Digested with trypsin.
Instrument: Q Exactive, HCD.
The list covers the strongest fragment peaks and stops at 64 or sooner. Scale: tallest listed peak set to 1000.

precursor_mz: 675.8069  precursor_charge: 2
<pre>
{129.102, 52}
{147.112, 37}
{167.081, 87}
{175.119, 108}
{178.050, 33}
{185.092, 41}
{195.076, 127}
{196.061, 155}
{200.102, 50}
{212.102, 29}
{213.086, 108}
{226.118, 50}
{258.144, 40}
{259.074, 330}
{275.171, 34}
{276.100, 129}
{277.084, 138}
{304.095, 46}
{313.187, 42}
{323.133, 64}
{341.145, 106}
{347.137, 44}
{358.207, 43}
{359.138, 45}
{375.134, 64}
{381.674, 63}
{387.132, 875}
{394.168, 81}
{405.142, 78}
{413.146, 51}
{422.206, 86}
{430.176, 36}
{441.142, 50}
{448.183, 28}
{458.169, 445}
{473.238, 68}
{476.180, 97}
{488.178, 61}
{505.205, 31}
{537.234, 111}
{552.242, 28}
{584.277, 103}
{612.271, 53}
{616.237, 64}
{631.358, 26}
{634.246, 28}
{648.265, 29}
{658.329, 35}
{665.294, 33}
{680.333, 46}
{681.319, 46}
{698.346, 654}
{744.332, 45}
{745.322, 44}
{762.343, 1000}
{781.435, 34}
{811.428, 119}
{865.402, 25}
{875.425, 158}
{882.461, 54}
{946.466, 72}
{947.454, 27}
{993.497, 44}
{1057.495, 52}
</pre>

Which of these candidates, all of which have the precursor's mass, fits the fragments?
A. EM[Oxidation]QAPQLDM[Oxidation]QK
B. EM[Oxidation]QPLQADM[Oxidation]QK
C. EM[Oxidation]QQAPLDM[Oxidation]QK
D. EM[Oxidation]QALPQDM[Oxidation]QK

D. How many b and y ions match? 9 for A, 7 for B, 7 for C and 12 for D.

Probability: 99%
Identified fragments: y1 +K (147.112) | y2 +Q (275.171) | y3 +M[Oxidation] (422.206) | y4 +D (537.234) | y5 +Q (665.294) | y6 +P (762.343) | y6^2 (381.674) | y7 +L (875.425) | y8 +A (946.466) | b2 +EM[Oxidation] (277.084) | b3 +Q (405.142) | b4 +A (476.180) | y1-18 (129.102) | y2-17 (258.144) | y3-64 (358.207) | y4-64 (473.238) | y5-17 (648.265) | y6-64 (698.346) | y6-18 (744.332) | y6-17 (745.322) | y7-64 (811.428) | y8-64 (882.461) | y9-17 (1057.495) | b2-64 (213.086) | b2-18 (259.074) | b3-64 (341.145) | b3-18 (387.132) | b4-18 (458.169) | b8-64 (865.402) | a4 (448.183) | int. QA (200.102) | int. PQ (226.118) | int. M[Oxidation]Q (276.100) | int. QAL (313.187) | int. M[Oxidation]QA (347.137) | int. PQDM[Oxidation] (488.178) | int. PQDM[Oxidation]Q (616.237)